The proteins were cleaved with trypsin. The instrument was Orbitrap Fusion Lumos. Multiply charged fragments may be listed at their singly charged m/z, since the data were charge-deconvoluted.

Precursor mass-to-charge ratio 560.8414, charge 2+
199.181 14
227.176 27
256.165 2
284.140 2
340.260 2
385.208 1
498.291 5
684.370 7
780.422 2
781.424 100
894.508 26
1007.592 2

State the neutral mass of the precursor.
1119.668 Da [(m/z − 1.00728) × 2].

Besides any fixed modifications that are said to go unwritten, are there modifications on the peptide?
Yes. Reportable: a heavy SILAC label on R9.

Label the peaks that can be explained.
- a(2), 199.181
- b(2), 227.176
- y(2), 256.165
- int. PW, 284.140
- b(3), 340.260
- y(3), 385.208
- y(4), 498.291
- y(5), 684.370
- y(6), 781.424
- y(7), 894.508
- y(8), 1007.592

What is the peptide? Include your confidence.
LLLPWLEAR[Label:13C(6)15N(4)] (confidence 0.99)

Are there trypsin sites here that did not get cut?
None were missed.

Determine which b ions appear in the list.
b2 and b3.